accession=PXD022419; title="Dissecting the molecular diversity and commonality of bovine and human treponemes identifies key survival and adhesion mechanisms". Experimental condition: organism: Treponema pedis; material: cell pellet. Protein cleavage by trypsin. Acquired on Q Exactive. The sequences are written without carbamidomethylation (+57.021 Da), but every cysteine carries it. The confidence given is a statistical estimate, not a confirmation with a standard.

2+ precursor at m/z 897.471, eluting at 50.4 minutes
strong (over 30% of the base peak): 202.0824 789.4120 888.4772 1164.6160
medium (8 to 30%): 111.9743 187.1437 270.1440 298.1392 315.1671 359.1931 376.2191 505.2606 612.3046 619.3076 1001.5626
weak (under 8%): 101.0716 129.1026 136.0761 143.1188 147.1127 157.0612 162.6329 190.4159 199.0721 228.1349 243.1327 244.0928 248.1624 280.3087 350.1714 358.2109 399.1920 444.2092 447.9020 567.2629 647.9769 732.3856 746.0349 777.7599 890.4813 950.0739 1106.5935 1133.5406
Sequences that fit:
1) SNIESVYIVGLNEQTK 99%
Mods: none
Elemental formula: C78H128N20O28
Matched intensity: 78%
Order not shown by the fragments: S1-N2, S5-V6
What each peak is: 147.1127 y1, 248.1624 y2, 376.2191 y3, 505.2606 y4, 619.3076 y5, 732.3856 y6, 789.4120 y7, 888.4772 y8, 1001.5626 y9, 1164.6160 y10, 202.0824 b2, 315.1671 b3, 444.2092 b4, 129.1026 y1-H2O, 358.2109 y3-H2O, 359.1931 y3-NH3, 298.1392 b3-NH3, 612.3046 b6-H2O, 228.1349 internal-NI, 243.1327 internal-IE, 244.0928 internal-NE, 350.1714 internal-SVY, 101.0716 Imm-Q, 136.0761 Imm-Y